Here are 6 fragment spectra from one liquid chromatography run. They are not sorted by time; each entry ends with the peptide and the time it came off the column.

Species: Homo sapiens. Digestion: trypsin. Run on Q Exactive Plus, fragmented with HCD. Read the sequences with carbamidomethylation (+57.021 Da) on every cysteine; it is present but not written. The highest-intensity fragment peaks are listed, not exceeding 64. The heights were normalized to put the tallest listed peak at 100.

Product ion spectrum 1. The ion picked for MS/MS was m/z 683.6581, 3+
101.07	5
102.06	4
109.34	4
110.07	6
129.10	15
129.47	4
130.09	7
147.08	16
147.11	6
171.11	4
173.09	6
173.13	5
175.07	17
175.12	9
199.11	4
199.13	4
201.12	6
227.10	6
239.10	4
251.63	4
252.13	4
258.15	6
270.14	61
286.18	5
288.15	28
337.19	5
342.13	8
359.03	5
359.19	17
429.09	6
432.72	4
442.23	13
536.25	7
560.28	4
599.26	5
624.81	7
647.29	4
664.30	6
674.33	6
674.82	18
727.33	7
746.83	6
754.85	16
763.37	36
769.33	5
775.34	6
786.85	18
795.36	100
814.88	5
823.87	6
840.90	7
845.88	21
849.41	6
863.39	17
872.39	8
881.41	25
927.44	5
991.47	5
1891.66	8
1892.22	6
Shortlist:
  SSLATPEDKEQAQQM(ox)NQK (near certain)
Fragment ions: 795.36 is y13^2; 270.14 is b3-H2O; 763.37 is y13-CH4SO^2; 288.15 is b3; 881.41 is y15^2; 845.88 is y14^2; 786.85 is y13-NH3^2; 175.07 is b2; 863.39 is y7; 359.19 is b4; 147.08 is a2; 129.10 is y1-H2O; 442.23 is b5-H2O; 342.13 is internal PED; 872.39 is y15-H2O^2; 536.25 is y4; 130.09 is y1-NH3; 624.81 is y10^2; 147.11 is y1; 227.10 is internal PE; 775.34 is y6-NH3; 664.30 is y5; 849.41 is y15-CH4SO^2; 258.15 is y2-NH3; 173.09 is internal AT; 746.83 is y12^2; 201.12 is internal SL; 991.47 is y8; 173.13 is internal SL-CO; 101.07 is imm Q; 599.26 is internal PEDKE; 286.18 is internal LAT; 171.11 is internal TP-CO; 102.06 is imm E; 199.11 is internal TP
Retention time: 18.7 min

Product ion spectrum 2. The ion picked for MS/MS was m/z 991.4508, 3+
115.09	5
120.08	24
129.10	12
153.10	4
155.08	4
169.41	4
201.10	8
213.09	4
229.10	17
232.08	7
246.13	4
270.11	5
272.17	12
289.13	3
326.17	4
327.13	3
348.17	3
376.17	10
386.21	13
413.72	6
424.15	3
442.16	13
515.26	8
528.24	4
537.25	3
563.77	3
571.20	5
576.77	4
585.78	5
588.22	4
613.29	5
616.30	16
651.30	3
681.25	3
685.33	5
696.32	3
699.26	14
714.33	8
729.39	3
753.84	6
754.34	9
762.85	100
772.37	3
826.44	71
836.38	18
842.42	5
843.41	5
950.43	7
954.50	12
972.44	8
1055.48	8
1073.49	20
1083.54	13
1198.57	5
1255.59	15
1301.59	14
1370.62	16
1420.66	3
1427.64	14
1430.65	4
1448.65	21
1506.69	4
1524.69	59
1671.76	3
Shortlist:
  ACKPDLSAETPMFPGN(deam)GDEQPLTENPR (near certain)
Fragment ions: 762.85 is y14^2; 826.44 is y7; 1524.69 is y14; 120.08 is imm F; 1448.65 is b13; 1073.49 is b10; 836.38 is y15^2; 229.10 is internal PM; 616.30 is y5; 1370.62 is y12; 1255.59 is y11; 1301.59 is b12; 1427.64 is y13; 386.21 is y3; 442.16 is internal PGN(deam)GD; 1083.54 is y9; 954.50 is y8; 272.17 is y2; 376.17 is internal PMF; 754.34 is y14-H2O^2 iso1; 714.33 is y13^2; 515.26 is y4; 972.44 is b9; 201.10 is internal PM-CO; 1055.48 is b10-H2O; 950.43 is y17^2; 232.08 is b2; 413.72 is y7^2; 753.84 is y14-H2O^2; 613.29 is internal PDLSAE; 270.11 is internal PGN(deam); 585.78 is b11^2; 571.20 is internal PGN(deam)GDE; 1198.57 is y10; 685.33 is b6; 843.41 is b8; 213.09 is internal PD; 528.24 is b10-H2O^2; 1430.65 is b13-H2O; 576.77 is b11-H2O^2; 326.17 is internal PDL; 1506.69 is y14-H2O; 155.08 is internal PG; 772.37 is b7; 729.39 is y6; 1420.66 is a13; 1671.76 is y15; 327.13 is internal PGN(deam)G; 537.25 is b10^2; 289.13 is internal CK; 651.30 is b12^2
Retention time: 112.6 min

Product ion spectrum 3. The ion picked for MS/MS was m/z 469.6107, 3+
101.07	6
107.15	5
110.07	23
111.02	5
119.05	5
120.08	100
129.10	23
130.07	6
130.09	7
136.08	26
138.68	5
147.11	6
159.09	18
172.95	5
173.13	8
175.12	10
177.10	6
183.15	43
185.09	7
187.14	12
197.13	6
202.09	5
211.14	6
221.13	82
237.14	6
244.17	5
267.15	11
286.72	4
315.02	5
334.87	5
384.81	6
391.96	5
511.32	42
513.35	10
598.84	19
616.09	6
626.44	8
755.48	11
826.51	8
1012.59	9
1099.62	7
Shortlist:
  PLPSWAELLRPK (near certain)
Fragment ions: 183.15 is a2; 129.10 is y1-H2O; 598.84 is y10^2; 159.09 is imm W; 755.48 is y6; 513.35 is y4; 1012.59 is y8; 626.44 is y5; 826.51 is y7; 130.09 is y1-NH3; 1099.62 is y9; 147.11 is y1; 211.14 is b2; 244.17 is y2
Retention time: 126.0 min

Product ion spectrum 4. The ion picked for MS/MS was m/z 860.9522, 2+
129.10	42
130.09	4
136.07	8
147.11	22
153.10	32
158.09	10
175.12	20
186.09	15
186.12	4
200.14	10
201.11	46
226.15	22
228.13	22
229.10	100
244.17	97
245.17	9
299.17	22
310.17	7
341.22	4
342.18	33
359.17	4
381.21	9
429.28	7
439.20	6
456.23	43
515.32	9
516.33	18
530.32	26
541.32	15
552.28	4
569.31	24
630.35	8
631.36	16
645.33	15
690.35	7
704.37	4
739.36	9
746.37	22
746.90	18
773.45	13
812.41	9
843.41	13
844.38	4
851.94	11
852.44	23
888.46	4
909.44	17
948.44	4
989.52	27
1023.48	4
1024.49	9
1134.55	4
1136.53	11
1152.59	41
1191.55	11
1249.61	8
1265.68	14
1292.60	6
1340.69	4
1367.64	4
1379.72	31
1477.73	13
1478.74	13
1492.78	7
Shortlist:
  PMINLYTDKDTGKPK (near certain)
Fragment ions: 229.10 is b2; 244.17 is y2; 201.11 is a2; 456.23 is b4; 129.10 is y1-H2O; 1152.59 is y10; 342.18 is b3; 1379.72 is y12; 989.52 is y9; 530.32 is y5; 569.31 is b5; 852.44 is prec-NH3^2; 226.15 is y2-H2O; 147.11 is y1; 228.13 is internal IN; 746.90 is y13^2; 541.32 is a5; 1265.68 is y11; 773.45 is y7; 1478.74 is b13 iso1; 1477.73 is b13; 851.94 is prec-H2O^2; 1191.55 is b10; 200.14 is internal IN-CO; 739.36 is b13^2; 812.41 is y14^2; 136.07 is imm Y; 690.35 is y12^2; 1492.78 is y13; 429.28 is y4; 1292.60 is b11; 439.20 is b4-NH3; 341.22 is internal INL; 552.28 is b5-NH3; 186.12 is internal GK; 130.09 is y1-NH3; 359.17 is internal MIN; 948.44 is b8; 1134.55 is y10-H2O; 888.46 is y8
Retention time: 35.3 min

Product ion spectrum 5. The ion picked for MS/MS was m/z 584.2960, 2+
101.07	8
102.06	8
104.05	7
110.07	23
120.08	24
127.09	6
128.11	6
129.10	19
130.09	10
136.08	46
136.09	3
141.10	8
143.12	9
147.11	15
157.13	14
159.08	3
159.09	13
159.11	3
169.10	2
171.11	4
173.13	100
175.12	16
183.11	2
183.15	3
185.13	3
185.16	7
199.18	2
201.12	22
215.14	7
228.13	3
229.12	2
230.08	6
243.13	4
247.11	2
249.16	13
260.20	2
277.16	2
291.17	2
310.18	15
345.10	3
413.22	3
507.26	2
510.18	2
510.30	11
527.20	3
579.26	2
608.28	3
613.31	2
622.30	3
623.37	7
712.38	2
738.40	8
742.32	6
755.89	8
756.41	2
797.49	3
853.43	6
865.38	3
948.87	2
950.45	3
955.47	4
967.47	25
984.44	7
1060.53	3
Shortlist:
  SLNDDISLYK (near certain)
Fragment ions: 173.13 is a2; 136.08 is imm Y; 967.47 is y8; 201.12 is b2; 129.10 is y1-H2O; 147.11 is y1; 310.18 is y2; 249.16 is internal LY-CO; 510.30 is y4; 130.09 is y1-NH3; 738.40 is y6; 623.37 is y5; 230.08 is internal ND; 853.43 is y7; 527.20 is b5-H2O; 228.13 is internal LN; 345.10 is internal NDD; 950.45 is y8-NH3; 277.16 is internal LY; 183.11 is b2-H2O; 229.12 is internal DI
Retention time: 71.6 min

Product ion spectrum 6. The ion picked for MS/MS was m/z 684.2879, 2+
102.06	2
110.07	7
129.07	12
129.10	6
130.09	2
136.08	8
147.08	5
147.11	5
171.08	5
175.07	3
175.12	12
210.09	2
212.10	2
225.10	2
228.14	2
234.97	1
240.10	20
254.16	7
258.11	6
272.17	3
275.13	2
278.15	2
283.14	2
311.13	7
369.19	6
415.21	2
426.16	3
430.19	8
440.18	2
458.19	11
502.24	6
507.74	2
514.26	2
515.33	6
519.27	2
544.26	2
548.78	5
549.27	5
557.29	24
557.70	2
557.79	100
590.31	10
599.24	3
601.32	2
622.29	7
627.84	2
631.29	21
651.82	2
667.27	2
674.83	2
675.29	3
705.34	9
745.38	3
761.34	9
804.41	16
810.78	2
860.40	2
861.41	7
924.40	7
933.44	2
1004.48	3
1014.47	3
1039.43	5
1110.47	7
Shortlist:
  EQADYCVSHMK (near certain)
Fragment ions: 240.10 is b2-H2O; 761.34 is y6; 136.08 is imm Y; 311.13 is b3-H2O; 110.07 is imm H; 1110.47 is y9; 924.40 is y7; 258.11 is b2; 129.10 is y1-H2O; 502.24 is y4; 1039.43 is y8; 147.11 is y1; 675.29 is prec-H2O^2; 426.16 is b4-H2O; 102.06 is a1; 415.21 is y3; 601.32 is y5; 278.15 is y2; 130.09 is y1-NH3
Retention time: 23.2 min